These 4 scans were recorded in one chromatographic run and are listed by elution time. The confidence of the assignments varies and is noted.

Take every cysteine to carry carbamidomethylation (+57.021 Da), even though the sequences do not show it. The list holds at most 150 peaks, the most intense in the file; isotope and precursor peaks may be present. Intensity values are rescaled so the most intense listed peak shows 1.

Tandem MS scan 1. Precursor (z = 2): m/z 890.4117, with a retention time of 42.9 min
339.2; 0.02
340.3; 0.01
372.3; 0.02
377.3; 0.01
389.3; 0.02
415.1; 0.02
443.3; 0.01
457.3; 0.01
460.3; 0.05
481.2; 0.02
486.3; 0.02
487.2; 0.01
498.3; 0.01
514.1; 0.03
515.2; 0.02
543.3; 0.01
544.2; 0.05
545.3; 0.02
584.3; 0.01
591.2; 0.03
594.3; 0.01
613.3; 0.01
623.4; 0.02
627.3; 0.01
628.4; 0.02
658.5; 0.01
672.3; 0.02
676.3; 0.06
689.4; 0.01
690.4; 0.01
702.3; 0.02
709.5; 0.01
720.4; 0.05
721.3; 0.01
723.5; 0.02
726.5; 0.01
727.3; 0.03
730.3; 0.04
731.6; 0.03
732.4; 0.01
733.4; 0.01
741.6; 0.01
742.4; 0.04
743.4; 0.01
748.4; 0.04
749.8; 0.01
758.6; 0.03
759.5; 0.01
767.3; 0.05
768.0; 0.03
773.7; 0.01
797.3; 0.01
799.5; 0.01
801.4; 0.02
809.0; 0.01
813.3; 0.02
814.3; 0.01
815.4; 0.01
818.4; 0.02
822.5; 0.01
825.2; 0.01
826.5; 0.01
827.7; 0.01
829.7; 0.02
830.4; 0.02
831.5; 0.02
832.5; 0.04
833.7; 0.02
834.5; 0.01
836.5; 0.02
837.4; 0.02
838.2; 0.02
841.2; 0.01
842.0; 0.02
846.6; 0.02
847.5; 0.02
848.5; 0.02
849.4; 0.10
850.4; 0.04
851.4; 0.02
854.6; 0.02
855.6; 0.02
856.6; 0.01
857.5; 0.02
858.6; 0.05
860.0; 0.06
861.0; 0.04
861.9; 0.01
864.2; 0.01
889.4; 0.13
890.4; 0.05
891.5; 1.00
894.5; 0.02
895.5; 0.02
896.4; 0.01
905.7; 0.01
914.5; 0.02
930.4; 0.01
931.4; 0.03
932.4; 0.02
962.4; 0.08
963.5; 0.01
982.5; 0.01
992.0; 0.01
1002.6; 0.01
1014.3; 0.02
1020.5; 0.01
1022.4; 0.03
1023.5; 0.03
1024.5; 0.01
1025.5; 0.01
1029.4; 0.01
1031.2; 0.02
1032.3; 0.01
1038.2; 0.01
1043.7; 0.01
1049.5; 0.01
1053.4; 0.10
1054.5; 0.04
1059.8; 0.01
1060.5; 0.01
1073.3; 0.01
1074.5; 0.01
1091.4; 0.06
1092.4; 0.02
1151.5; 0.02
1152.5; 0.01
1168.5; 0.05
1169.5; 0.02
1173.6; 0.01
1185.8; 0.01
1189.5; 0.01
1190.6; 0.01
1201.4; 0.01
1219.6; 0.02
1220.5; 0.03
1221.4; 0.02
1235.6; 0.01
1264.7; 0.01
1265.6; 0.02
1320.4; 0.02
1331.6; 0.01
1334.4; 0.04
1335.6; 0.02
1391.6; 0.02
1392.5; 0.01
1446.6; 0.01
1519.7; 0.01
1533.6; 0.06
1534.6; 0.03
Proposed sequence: VFAQNEEIQ(+0.98)EMAQNK (confidence 0.98)
Precursor mass error: -3.2 ppm; Protein match: Anterior gradient protein 3 (AGR3, Q8TD06); Taxon: Homo sapiens
Interpreted peaks: y3 +QNK (389.3) | y4 +A (460.3) | y5 +M (591.2) | y6 +E (720.4) | y7 +Q(+0.98) (849.4) | y8 +I (962.4) | y9 +E (1091.4) | y10 +E (1220.5) | y11 +N (1334.4) | y13 +AQ (1533.6) | y13(2+) (767.3) | b6 (689.4) | b7 +E (818.4) | b8 +I (931.4) | b9 +Q(+0.98) (1060.5) | b10 +E (1189.5) | b12 +MA (1391.6) | b13 +Q (1519.7) | y9-17 (1074.5) | b5-17 (543.3) | b6-17 (672.3) | y6 isotope (721.3) | y7 isotope (850.4) | b8 isotope (932.4) | y8 isotope (963.5) | y9 isotope (1092.4) | b10 isotope (1190.6) | y10 isotope (1221.4) | b12 isotope (1392.5) | y13 isotope (1534.6)

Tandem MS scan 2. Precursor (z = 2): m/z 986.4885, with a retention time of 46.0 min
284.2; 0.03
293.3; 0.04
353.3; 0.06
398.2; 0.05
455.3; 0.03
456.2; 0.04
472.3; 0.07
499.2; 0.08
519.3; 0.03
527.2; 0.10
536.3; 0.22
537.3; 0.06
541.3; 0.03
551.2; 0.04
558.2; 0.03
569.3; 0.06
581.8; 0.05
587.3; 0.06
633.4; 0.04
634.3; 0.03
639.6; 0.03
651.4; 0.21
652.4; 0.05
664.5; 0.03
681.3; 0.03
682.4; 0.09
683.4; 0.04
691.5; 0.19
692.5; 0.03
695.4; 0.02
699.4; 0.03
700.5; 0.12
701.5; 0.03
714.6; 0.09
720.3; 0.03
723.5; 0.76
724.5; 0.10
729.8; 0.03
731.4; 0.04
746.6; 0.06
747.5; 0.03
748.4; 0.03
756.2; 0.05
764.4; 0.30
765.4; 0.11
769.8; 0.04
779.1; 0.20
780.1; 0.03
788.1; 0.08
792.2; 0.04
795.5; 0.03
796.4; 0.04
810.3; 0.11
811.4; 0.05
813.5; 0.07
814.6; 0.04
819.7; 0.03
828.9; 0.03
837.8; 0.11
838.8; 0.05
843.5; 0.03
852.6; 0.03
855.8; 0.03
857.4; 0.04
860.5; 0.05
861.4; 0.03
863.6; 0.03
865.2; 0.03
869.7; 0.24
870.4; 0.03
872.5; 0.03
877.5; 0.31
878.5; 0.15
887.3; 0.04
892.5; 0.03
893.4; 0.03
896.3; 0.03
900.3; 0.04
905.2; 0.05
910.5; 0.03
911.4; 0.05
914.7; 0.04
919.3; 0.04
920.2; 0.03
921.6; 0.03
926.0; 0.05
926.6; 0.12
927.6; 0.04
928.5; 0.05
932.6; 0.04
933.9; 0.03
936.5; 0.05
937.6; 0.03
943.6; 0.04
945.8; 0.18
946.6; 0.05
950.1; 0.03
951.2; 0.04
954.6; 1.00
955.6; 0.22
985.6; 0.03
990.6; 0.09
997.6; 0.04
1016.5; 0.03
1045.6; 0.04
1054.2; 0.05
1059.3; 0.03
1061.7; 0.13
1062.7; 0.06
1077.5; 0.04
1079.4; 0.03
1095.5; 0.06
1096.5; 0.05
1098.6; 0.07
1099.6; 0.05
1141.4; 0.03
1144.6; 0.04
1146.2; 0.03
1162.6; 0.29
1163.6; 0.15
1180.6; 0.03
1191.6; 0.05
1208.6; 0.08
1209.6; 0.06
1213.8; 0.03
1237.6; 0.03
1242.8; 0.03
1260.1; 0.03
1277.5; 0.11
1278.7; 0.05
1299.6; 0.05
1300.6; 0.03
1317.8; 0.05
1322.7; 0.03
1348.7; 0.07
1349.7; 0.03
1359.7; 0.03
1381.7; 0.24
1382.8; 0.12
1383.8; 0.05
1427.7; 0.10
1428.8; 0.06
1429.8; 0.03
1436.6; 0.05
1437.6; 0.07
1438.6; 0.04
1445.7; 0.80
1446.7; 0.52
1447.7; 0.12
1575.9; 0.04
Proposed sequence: YAYEPADTALLLDNM(+15.99)KK (confidence 0.99)
Precursor mass error: -1.8 ppm; Protein match: Anterior gradient protein 2 homolog (AGR2, O95994); Taxon: Homo sapiens
Interpreted peaks: y4 (536.3) | y5 +D (651.4) | y6 +L (764.4) | y7 +L (877.5) | y8 +L (990.6) | y9 +A (1061.7) | y10 +T (1162.6) | y11 +D (1277.5) | y12 +A (1348.7) | y13 +P (1445.7) | y13(2+) (723.5) | y15(2+) +YE (869.7) | b3 +YAY (398.2) | b4 +E (527.2) | b6 +PA (695.4) | b7 +D (810.3) | b8 +T (911.4) | b10 +AL (1095.5) | b11 +L (1208.6) | b13 +LD (1436.6) | y4-17 (519.3) | y10-18 (1144.6) | y13-18 (1427.7) | y13-18(2+) (714.6) | y14-18(2+) (779.1) | b10-18 (1077.5) | a4 (499.2) | y4 isotope (537.3) | y5 isotope (652.4) | y6 isotope (765.4) | b7 isotope (811.4) | y7 isotope (878.5) | y9 isotope (1062.7) | b10 isotope (1096.5) | y10 isotope (1163.6) | b11 isotope (1209.6) | y11 isotope (1278.7) | y12 isotope (1349.7) | y13 isotope (1446.7)

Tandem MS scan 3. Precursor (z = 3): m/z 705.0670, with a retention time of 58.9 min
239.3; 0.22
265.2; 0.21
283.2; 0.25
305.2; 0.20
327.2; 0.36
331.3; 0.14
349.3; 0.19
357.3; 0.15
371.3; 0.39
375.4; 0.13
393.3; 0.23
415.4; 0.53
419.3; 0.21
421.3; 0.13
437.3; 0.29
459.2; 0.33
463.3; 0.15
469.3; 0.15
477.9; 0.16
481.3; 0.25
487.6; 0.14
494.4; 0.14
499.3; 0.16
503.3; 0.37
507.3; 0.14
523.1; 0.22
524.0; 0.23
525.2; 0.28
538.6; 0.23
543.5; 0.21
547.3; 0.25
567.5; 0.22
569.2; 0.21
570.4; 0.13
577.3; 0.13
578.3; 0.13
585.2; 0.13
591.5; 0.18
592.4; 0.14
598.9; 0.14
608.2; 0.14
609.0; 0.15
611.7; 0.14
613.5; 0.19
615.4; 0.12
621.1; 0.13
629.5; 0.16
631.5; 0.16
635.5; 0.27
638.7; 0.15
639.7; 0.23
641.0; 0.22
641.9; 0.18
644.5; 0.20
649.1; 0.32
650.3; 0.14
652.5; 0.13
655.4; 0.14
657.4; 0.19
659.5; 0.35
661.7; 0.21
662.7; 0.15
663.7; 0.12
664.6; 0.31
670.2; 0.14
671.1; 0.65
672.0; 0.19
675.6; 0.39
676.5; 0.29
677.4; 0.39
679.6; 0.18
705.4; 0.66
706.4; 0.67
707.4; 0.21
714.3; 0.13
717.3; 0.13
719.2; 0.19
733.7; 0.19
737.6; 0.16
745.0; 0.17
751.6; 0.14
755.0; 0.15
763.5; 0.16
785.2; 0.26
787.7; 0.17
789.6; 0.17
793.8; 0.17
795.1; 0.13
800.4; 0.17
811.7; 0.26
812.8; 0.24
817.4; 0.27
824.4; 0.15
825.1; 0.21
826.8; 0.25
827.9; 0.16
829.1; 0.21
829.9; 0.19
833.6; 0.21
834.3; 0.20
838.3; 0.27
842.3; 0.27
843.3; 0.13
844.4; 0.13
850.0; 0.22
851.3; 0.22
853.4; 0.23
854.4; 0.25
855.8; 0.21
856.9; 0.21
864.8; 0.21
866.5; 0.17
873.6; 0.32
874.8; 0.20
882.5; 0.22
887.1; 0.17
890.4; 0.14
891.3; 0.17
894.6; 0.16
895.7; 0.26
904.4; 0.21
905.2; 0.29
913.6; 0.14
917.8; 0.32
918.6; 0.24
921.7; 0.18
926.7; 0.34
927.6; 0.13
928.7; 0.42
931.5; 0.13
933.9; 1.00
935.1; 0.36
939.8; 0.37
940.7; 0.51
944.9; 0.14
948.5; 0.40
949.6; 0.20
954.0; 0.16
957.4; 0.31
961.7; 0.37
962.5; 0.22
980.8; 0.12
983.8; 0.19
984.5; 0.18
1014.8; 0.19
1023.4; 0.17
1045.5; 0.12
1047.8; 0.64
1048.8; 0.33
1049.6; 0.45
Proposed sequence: RPISAESAIM(+15.99)NPASKVIALK with an M+1 precursor (confidence 0.50)
Interpreted peaks: y3 +ALK (331.3) | y5 +VI (543.5) | y8(2+) +ASK (415.4) | y9 +P (926.7) | y17(2+) (873.6) | b5 (525.2) | b7(2+) +ES (371.3) | b19(2+) (983.8) | y9 isotope (927.6)

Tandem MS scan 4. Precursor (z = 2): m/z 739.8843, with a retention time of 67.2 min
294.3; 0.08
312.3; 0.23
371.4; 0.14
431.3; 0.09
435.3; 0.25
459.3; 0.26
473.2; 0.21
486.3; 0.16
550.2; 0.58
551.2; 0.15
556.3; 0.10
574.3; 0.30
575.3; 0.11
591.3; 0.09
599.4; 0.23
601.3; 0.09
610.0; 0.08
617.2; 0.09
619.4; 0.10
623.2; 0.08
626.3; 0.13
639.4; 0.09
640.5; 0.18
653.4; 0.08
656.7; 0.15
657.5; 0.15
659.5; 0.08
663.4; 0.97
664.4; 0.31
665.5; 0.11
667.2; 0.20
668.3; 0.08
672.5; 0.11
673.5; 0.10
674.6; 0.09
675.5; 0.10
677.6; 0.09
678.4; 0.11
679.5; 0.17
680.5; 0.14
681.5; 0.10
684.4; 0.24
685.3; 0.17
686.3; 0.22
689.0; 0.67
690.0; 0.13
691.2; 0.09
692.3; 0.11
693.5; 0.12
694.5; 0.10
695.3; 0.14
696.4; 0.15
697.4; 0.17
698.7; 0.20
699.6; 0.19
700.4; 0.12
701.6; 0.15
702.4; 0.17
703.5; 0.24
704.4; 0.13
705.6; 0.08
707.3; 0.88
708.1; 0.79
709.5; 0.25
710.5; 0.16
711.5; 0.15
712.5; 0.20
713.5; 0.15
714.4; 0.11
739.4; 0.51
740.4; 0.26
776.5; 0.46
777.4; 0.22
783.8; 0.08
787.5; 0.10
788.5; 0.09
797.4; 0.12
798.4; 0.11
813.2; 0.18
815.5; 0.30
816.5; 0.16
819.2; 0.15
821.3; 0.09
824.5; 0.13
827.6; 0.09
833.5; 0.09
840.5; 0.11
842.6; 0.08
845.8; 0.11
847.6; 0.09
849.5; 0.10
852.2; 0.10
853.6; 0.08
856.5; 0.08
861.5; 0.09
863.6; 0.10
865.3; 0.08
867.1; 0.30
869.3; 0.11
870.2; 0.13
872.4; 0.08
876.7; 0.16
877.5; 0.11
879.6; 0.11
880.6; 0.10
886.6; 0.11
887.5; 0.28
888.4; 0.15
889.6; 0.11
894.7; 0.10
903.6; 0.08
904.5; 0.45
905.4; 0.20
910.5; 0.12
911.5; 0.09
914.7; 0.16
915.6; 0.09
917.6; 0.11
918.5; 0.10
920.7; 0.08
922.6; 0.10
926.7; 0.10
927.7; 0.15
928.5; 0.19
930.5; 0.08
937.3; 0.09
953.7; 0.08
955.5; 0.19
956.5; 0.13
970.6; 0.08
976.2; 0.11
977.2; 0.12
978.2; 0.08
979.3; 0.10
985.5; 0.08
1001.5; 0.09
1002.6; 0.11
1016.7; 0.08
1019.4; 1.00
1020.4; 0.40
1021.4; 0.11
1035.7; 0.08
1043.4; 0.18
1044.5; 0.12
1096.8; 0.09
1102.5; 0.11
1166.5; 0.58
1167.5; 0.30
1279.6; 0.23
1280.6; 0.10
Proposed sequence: TPLFDQIIDM(+15.99)LR with an M+1 precursor (confidence 0.90)
Protein match: Delta-1-pyrroline-5-carboxylate synthase (ALDH18A1, P54886); Taxon: Homo sapiens
Interpreted peaks: y3 +M(+15.99)LR (435.3) | y4 +D (550.2) | y5 +I (663.4) | y6 +I (776.5) | y7 +Q (904.5) | y8 +D (1019.4) | y9 +F (1166.5) | y11(2+) +PL (689.0) | b3 +TPL (312.3) | b4 +F (459.3) | b5 +D (574.3) | b6 +Q (702.4) | b7 +I (815.5) | b8 +I (928.5) | b3-18 (294.3) | b5-18 (556.3) | b6-18 (684.4) | b7-18 (797.4) | b8-18 (910.5) | a4 (431.3) | y4 isotope (551.2) | b5 isotope (575.3) | y5 isotope (664.4) | y6 isotope (777.4) | b7 isotope (816.5) | y7 isotope (905.4) | y8 isotope (1020.4) | y9 isotope (1167.5)

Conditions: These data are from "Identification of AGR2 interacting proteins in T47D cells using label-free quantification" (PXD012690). Species: Homo sapiens. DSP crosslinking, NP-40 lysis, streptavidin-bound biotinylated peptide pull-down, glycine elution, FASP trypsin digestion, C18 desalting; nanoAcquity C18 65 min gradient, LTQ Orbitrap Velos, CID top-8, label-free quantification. The sample was digested using trypsin. MS/MS on LTQ Orbitrap Velos, fragmentation by CID. Fragment masses are of low resolution, good to about 0.5 m/z.